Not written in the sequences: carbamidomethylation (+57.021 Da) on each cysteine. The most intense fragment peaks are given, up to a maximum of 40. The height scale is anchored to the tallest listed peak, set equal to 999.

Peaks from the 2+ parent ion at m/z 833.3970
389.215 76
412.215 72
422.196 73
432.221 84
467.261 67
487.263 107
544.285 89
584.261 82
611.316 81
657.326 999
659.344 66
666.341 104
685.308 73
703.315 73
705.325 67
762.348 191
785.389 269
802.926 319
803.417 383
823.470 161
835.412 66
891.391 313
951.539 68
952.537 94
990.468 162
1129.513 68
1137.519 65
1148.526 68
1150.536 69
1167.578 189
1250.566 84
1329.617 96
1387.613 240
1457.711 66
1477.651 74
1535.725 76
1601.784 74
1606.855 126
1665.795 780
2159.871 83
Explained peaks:
- y3 +EQR, 432.221
- y5 +CL, 705.325
- y6 +G, 762.348
- y7 +E, 891.391
- y8 +V, 990.468
- y10 +GT, 1148.526
- y12++ +QE, 703.315
- b3 +FLQ, 389.215
- y12-H2O, 1387.613
First choice: FLQEGTVEGCLEQR (confidence 99%)
Mods: only the fixed ones; Chemical formula: C70H112N20O25S; Calculated mass: 1664.7828 Da; Precursor error: -2.0 ppm; Matched intensity: 20%; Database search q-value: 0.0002; Source protein: C2 domain-containing protein 5 (C2cd5, Q7TPS5); Protein positions: 440-453; Species: Mus musculus; Measured neutral mass: 1664.779 Da; Residues the ladder does not order: F1-L2, G5-T6, C10-L11, E12-R14

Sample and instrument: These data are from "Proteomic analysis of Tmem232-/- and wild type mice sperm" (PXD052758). The biological material was derived from Mus musculus. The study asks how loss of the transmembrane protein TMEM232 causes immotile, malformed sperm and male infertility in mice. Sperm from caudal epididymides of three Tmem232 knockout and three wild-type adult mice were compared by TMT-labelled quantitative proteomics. The sample: material: sperm from caudal epididymis; time: 8 weeks old; multiplexed genotypes: Tmem232 knockout and wild type. Cleavage enzyme: trypsin. Instrument = timsTOF Pro. Where isotope peaks gave a fragment's charge, it was converted to its singly charged m/z.